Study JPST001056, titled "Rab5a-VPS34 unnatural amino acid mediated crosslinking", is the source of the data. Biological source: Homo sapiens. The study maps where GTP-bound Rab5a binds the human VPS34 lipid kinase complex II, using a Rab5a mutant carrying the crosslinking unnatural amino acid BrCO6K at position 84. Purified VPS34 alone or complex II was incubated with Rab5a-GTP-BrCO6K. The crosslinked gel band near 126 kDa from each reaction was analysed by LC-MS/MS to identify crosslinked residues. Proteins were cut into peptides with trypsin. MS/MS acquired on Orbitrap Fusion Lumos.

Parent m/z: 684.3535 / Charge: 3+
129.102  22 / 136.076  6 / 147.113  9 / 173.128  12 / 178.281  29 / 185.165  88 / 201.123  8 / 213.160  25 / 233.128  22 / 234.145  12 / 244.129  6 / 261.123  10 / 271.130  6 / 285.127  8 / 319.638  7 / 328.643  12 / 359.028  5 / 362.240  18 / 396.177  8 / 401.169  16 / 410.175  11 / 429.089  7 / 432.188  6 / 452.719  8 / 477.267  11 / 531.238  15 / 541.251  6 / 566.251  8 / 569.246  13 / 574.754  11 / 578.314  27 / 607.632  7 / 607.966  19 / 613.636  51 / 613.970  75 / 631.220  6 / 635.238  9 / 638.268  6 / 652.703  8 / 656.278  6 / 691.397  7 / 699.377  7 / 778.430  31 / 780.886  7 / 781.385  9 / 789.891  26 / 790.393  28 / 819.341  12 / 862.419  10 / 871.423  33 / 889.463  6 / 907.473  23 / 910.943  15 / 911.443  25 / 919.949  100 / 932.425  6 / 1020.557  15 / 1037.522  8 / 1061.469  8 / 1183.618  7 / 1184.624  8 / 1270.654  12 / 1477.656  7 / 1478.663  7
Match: LVPYGNHSYLESLTDKSK, near certain
Modifications: none
Chemical formula: C92H143N23O30
Error: +0.8 ppm
Explained intensity: 75%
Source protein: Beclin-1 (BECN1, Q14457)
Annotation: [(147.113, "y1"), (234.145, "y2"), (362.240, "y3"), (477.267, "y4"), (578.314, "y5"), (691.397, "y6"), (778.430, "y7"), (907.473, "y8"), (1020.557, "y9"), (1183.618, "y10"), (1270.654, "y11"), (789.891, "y14^2"), (871.423, "y15^2"), (919.949, "y16^2"), (613.636, "y16^3"), (213.160, "b2"), (129.102, "y1-H2O"), (889.463, "y8-H2O"), (780.886, "y14-H2O^2"), (862.419, "y15-H2O^2"), (910.943, "y16-H2O^2"), (911.443, "y16-NH3^2"), (185.165, "a2"), (173.128, "internal-SL-CO"), (201.123, "internal-SL"), (233.128, "internal-PY-CO"), (244.129, "internal-DK"), (261.123, "internal-PY"), (432.188, "internal-PYGN"), (569.246, "internal-PYGNH"), (656.278, "internal-PYGNHS"), (136.076, "immonium Y"), (613.970, "y16^3 iso1"), (781.385, "y14-H2O^2 iso1"), (790.393, "y14^2 iso1"), (1184.624, "y10 iso1")]